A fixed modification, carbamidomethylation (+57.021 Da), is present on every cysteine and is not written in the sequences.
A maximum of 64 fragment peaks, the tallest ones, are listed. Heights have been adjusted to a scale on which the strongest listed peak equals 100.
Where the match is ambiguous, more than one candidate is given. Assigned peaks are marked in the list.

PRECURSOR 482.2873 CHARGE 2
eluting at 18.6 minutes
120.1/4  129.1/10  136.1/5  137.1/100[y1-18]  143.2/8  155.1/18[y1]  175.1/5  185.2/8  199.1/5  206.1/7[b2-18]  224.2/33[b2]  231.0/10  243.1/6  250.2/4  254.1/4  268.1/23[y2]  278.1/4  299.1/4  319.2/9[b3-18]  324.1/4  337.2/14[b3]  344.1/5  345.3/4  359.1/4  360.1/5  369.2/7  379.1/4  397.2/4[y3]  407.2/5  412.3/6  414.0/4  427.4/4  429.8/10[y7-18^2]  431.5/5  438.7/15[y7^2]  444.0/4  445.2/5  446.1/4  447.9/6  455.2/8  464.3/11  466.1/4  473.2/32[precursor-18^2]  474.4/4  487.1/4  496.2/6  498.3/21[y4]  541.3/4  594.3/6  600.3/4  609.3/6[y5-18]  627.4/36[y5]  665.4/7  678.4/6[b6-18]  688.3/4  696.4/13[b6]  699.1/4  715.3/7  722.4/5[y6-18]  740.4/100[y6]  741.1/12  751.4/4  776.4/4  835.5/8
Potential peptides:
- SK(+8.01)IETEIK(+8.01) [confident, 99%]
Modifications: a heavy SILAC label on K2 and a heavy SILAC label on K8
Molecular formula: C29[13C]12H74N6[15N]4O15
Theoretical neutral mass: 962.5619 Da
Bond coverage: 7 of 7
Source protein: Calcyclin-binding protein (CACYBP, Q9HB71)
Position in protein: 34-41
Organism: Homo sapiens
Neutral mass: 962.560 Da

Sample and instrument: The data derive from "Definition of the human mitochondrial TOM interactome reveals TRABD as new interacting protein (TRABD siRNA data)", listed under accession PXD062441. Taxonomy: Homo sapiens. Experimental condition: strain: HEK293 Flp-In T-REx; material: whole cell lysate; medium: SILAC DMEM high glucose with 10% dialyzed FBS; time: 72 h after siRNA transfection; silac mix: TRABD siRNA versus non-targeting siRNA. The digest was prepared with trypsin. For these measurements the instrument was Orbitrap Ascend and fragmentation was done by HCD. Low-resolution MS/MS; allow 0.5 m/z on fragment masses.